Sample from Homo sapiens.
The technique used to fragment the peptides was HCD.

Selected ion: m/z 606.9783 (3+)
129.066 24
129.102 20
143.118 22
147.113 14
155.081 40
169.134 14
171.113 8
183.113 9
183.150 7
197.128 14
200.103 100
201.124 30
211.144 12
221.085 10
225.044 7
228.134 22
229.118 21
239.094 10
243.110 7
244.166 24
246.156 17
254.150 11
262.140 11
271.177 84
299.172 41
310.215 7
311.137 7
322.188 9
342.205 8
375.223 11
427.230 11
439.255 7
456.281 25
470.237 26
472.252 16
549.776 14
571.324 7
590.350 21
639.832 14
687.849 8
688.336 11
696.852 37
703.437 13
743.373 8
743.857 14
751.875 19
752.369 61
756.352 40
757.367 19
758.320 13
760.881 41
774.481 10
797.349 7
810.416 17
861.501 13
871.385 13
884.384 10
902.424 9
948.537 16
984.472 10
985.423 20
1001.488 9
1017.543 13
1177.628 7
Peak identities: b2 (129.07), internal AV-CO (143.12), internal AV (171.11), b3 (200.10), y2-H2O (201.12), internal VQ (228.13), a4 (271.18), b4 (299.17), b5 (427.23), y5 (590.35), y12²⁺ (639.83), y13-H2O²⁺ (687.85), y13-NH3²⁺ (688.34), y13²⁺ (696.85), y6 (703.44), y14-H2O²⁺ (751.88), y14-NH3²⁺ (752.37), b8 (756.35), y14²⁺ (760.88), y7 (774.48), y15²⁺ (810.42), y8 (861.50), b9 (871.39), y9 (948.54), y11 (1177.63)
Putative peptide: AGAVQNTNDSSALSKRSL (0.90)
Molecular formula: C73H127N25O29 | Intensity explained: 57% | Organism: Homo sapiens | Precursor neutral mass: 1817.913 Da | Order not fixed by the main ion series: A1-G2, S14-L18